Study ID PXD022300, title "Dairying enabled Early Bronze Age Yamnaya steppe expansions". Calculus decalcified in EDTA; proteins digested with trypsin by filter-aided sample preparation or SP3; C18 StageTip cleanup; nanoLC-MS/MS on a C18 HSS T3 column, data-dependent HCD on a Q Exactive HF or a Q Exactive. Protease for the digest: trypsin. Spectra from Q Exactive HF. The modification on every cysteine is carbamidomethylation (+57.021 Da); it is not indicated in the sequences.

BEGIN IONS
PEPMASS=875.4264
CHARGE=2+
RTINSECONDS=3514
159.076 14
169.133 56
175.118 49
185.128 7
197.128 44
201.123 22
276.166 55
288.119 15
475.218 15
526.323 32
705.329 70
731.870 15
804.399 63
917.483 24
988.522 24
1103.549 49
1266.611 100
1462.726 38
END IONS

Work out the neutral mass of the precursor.
1748.838 Da, which is the difference m/z − 1.00728 multiplied by 2.

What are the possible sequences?
TGEPVYN[+0.9840]AIVWQDTR (prob. 99%)

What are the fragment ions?
1266.611 y10; 705.329 y5; 804.399 y6; 169.133 PV-CO internal; 276.166 y2; 175.118 y1; 1103.549 y9; 197.128 PV internal; 1462.726 y12; 917.483 y7; 988.522 y8; 288.119 b3; 475.218 PVYN[+0.9840] internal; 731.870 y12²⁺; 159.076 b2; 185.128 AI internal

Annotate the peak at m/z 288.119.
The annotation at m/z 288.119 is b3, which stands for the first 3 residues (TGE), charge 1+.

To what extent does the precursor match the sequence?
The theoretical value, m/z 875.4258, yields a relative error of +0.7 ppm.

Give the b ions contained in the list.
b2 and b3.